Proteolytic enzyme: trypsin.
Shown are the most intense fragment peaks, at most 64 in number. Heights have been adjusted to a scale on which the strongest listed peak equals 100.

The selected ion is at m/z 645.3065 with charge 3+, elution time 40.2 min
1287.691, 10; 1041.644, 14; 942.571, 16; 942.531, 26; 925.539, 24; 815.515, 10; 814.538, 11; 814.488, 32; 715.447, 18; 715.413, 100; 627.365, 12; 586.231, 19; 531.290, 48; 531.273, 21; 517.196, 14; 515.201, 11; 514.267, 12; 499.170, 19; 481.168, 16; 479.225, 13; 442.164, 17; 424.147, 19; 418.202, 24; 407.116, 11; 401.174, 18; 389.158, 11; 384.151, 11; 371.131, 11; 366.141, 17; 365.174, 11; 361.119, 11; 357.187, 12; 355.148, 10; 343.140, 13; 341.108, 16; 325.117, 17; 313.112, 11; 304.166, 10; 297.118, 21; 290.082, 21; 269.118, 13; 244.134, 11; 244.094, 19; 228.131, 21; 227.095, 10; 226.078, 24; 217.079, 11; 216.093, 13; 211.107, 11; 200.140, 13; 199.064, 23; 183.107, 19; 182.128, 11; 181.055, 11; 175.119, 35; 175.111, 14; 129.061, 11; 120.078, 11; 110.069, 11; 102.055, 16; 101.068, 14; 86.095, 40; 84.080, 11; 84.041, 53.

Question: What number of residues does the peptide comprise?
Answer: Its length is 17 residues.

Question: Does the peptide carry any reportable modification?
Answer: The answer is yes: carbamidomethylation on C7.

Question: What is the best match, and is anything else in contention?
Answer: ENDTGSC[Carbamidomethyl]EVQVALLNER (secure, 99%)

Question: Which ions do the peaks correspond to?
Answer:
ion	m/z
imm. L/I	86.095
a1	102.055
y1	175.119
int. VQ-28	200.140
a2	216.093
int. DT	217.079
b2-18	226.078
int. VQ	228.131
b2	244.094
int. C[Carbamidomethyl]E	290.082
y2	304.166
b3-18	341.108
y3-17	401.174
y3	418.202
b4-18	442.164
b5-18	499.170
y4-17	514.267
b5	517.196
y4	531.290
b6-18	586.231
y5-17	627.365
y6	715.413
y7	814.488
y8-17	925.539
y8	942.531
y9	1041.644